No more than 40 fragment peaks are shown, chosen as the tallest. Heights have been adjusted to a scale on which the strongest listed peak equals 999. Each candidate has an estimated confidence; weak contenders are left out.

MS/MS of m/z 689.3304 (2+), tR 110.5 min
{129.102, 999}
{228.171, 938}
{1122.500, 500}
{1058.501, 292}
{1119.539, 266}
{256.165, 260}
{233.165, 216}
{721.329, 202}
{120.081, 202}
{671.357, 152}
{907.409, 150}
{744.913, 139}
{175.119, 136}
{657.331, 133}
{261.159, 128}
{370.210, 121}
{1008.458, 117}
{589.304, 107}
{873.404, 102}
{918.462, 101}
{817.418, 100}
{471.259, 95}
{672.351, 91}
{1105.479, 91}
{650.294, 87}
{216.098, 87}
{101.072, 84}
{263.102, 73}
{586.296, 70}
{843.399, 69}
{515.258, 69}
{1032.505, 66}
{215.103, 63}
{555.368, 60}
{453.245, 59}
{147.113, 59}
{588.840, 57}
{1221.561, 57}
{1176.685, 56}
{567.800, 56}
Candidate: [Carbamidomethyl]-VVNTWADM[Oxidation]VNR
ID confidence: more likely than not, 80%
Neutral mass: 1376.646 Da
Peak labels: a1 = 129.102; a2 = 228.171; y9 = 1122.500; y9-CH4SO = 1058.501; b2 = 256.165; y6 = 721.329; y7 = 907.409; y1 = 175.119; b5 = 657.331; b3 = 370.210; y8 = 1008.458; b4 = 471.259; y9-NH3 = 1105.479; y5 = 650.294; internal-NT = 216.098; y5-CH4SO = 586.296; b7 = 843.399; b4-H2O = 453.245; y10 = 1221.561

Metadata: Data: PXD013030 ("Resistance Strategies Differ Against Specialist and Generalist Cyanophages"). Experimental condition: organism: Synechococcus; treatment: cyanophage infection. Enzyme used for proteolysis: trypsin. Data were collected with HCD fragmentation on Q Exactive.